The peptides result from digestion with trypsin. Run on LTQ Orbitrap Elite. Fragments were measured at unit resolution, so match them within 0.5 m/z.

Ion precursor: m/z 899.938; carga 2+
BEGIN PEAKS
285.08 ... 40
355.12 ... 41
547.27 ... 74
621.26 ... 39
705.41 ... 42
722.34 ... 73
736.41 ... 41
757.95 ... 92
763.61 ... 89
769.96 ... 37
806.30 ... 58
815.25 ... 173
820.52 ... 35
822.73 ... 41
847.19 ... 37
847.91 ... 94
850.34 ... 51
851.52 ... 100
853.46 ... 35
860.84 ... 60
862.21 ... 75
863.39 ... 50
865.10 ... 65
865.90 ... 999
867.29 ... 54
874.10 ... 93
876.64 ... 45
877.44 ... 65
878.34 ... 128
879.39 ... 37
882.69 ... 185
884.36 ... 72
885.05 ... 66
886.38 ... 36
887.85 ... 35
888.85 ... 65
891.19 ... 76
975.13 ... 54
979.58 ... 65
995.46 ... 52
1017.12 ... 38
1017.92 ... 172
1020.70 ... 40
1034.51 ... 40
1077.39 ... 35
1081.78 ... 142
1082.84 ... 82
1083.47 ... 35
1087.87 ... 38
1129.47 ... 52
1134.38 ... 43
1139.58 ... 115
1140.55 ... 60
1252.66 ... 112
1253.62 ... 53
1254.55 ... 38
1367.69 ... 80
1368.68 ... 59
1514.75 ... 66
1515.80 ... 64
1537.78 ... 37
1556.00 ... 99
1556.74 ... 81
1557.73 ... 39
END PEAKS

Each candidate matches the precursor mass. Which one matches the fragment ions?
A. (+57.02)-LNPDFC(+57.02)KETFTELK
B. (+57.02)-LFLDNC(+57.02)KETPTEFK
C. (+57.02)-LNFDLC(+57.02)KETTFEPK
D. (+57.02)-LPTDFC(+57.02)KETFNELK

Final answer: C, (+57.02)-LNFDLC(+57.02)KETTFEPK.

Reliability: very likely
Identified fragments: b2 285.08; b4 547.27; y5 621.26; y6-17 705.41; y6 722.34; y12^2 757.95; y13^2 815.25; b6 820.52; y7 851.52; y8 979.58; b8 1077.39; y9 1139.58; y9+i 1140.55; y10 1252.66; y10+i 1253.62; y11 1367.69; y11+i 1368.68; y12 1514.75; y12+i 1515.80; b12-18 1537.78